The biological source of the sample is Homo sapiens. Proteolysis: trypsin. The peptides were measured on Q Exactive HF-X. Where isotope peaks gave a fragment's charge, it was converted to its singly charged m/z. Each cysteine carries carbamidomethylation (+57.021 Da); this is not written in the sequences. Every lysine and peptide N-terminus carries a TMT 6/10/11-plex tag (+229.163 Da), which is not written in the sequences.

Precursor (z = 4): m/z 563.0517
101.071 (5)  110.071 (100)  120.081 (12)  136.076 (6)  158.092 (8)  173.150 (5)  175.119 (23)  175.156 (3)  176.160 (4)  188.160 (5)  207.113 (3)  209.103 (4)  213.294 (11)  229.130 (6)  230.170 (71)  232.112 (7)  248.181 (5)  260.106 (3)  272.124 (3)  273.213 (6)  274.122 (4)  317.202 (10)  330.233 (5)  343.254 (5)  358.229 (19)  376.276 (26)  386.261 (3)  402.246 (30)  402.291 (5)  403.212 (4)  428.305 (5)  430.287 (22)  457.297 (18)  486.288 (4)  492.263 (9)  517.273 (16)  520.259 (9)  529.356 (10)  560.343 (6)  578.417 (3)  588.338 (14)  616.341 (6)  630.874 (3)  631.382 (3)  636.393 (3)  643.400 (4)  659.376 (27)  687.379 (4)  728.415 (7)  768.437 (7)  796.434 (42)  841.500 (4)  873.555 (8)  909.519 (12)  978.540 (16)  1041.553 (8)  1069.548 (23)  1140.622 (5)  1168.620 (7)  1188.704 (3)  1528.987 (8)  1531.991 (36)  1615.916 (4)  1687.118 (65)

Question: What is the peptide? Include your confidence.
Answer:
  INMAHLCVIGSHAVN[Deamidated]GVAR | very strong, 99%

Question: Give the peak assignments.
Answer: 110.071 H immonium, 230.170 tag ion, 796.434 b5, 402.246 y4, 659.376 b4, 1069.548 b7, 175.119 y1, 457.297 b2, 517.273 y5, 588.338 b3, 909.519 b6, 1041.553 a7, 158.092 y1-NH3, 232.112 int CV-CO, 1168.620 b8, 768.437 a5, 616.341 y6, 229.130 y2-NH3, 560.343 a3, 343.254 b1, 1140.622 a8, 687.379 y7, 209.103 int AH, 274.122 int LC, 260.106 int CV, 631.382 a4, 272.124 int VN[Deamidated]G